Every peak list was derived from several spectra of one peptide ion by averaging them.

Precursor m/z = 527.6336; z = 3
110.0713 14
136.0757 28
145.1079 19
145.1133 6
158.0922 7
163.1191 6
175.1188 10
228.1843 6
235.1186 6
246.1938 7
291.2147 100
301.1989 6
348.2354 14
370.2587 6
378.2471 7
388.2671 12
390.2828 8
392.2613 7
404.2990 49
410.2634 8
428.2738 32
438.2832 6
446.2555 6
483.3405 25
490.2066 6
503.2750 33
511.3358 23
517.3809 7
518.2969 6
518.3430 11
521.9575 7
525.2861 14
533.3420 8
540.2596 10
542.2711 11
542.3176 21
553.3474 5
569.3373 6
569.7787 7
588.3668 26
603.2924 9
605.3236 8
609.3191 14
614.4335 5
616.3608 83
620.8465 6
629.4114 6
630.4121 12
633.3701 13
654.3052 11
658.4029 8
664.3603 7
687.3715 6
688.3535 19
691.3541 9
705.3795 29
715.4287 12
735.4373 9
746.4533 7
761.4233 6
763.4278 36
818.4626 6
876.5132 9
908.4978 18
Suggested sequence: (itraq4)-MIGGLFIYNHK(itraq4) (almost certain, 99%)
Chemical formula: C69[13C]6H117N17[15N]2O16S | Explained intensity: 54%
Assignments: 110.0713 = Imm-H; 136.0757 = Imm-Y; 145.1079 = tag ion; 291.2147 = y1; 410.2634 = y2-H2O; 428.2738 = y2; 446.2555 = b3; 503.2750 = b4; 521.9575 = precursor-NH3(3+); 525.2861 = y3-NH3; 542.3176 = y3; 588.3668 = a5; 616.3608 = b5; 687.3715 = y4-H2O; 688.3535 = y4-NH3; 705.3795 = y4; 735.4373 = a6; 763.4278 = b6; 818.4626 = y5; 876.5132 = b7

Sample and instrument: This one is from Plasmodium falciparum. Ions fragmented via HCD.